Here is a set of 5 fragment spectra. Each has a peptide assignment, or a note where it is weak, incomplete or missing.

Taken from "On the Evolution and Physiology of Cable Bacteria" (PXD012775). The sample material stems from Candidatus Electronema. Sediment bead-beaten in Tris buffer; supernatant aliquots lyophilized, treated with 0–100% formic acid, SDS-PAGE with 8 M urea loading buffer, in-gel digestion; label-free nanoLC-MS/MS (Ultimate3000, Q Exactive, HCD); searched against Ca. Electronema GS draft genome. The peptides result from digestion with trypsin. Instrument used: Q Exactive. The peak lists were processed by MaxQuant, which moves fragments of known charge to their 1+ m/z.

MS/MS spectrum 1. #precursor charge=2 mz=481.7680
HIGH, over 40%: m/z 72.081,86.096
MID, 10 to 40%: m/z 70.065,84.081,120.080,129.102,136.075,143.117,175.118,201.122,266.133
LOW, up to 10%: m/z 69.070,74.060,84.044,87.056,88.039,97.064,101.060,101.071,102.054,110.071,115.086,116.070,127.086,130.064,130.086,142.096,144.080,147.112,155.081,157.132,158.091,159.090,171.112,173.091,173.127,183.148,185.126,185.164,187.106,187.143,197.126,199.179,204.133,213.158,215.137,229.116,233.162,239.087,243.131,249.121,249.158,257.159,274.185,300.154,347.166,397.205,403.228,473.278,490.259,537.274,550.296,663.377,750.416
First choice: VAELFEVR, 0.99
Cleavages seen: 6 of 7 | Precursor neutral mass: 961.521 Da
Identified fragments: 72.081 (imm. V) | 84.044 (imm. E-H2O) | 86.096 (imm. L/I) | 102.054 (imm. E) | 120.080 (imm. F) | 143.117 (a2) | 158.091 (y1-NH3) | 171.112 (b2) | 175.118 (y1) | 201.122 (internal EV-CO) | 215.137 (internal EL-CO) | 229.116 (internal EV) | 243.131 (internal EL) | 257.159 (y2-NH3) | 274.185 (y2) | 300.154 (b3) | 403.228 (y3) | 550.296 (y4) | 663.377 (y5)

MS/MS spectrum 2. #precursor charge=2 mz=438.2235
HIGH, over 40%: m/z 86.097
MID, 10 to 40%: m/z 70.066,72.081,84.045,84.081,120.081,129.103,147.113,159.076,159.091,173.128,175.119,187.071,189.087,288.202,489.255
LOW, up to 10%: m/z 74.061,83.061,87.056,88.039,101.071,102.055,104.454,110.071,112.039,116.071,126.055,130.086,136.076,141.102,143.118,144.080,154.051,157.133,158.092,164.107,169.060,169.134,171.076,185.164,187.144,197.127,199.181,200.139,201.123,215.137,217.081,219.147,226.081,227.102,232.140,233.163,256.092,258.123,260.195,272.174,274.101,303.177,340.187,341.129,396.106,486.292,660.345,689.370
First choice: none found
Precursor neutral mass: 874.432 Da

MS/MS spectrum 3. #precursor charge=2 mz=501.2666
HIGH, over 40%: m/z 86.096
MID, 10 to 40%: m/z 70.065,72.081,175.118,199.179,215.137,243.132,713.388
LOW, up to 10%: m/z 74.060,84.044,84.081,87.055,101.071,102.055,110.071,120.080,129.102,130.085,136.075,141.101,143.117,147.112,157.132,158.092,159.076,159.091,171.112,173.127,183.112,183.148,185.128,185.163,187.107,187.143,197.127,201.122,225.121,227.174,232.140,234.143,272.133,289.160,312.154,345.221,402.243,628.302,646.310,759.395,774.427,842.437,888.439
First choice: unassigned
Precursor neutral mass: 1000.519 Da

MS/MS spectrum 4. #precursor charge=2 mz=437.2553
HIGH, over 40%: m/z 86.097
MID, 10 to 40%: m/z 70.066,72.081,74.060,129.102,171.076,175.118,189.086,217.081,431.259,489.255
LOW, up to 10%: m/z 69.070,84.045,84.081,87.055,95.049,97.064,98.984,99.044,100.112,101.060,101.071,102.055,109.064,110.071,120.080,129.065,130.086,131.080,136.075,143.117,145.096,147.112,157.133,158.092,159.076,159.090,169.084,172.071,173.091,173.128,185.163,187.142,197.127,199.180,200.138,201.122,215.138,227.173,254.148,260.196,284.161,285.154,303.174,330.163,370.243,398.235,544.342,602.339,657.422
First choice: TDLLGNLK, 0.75
Precursor neutral mass: 872.496 Da
Identified fragments: 74.060 (a1) | 84.081 (imm. K-NH3) | 86.097 (imm. L/I) | 87.055 (imm. N) | 129.102 (y1-H2O) | 130.086 (y1-NH3) | 147.112 (y1) | 172.071 (internal GN) | 189.086 (a2) | 199.180 (internal LL-CO) | 217.081 (b2) | 227.173 (internal LL) | 260.196 (y2) | 285.154 (internal LGN) | 330.163 (b3) | 398.235 (internal LLGN) | 431.259 (y4) | 544.342 (y5) | 657.422 (y6)

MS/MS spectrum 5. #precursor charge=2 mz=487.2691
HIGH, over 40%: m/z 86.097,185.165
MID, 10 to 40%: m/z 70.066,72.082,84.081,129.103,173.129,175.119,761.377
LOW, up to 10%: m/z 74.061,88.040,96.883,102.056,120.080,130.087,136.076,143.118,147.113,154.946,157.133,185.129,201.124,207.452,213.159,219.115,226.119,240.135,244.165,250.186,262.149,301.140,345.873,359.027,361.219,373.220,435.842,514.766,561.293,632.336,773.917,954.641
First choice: LVEAAEVSR, 0.80
Precursor neutral mass: 972.524 Da
Identified fragments: 72.082 (imm. V) | 86.097 (imm. L/I) | 102.056 (imm. E) | 175.119 (y1) | 185.165 (a2) | 213.159 (b2) | 262.149 (y2) | 361.219 (y3) | 561.293 (y5) | 632.336 (y6) | 761.377 (y7)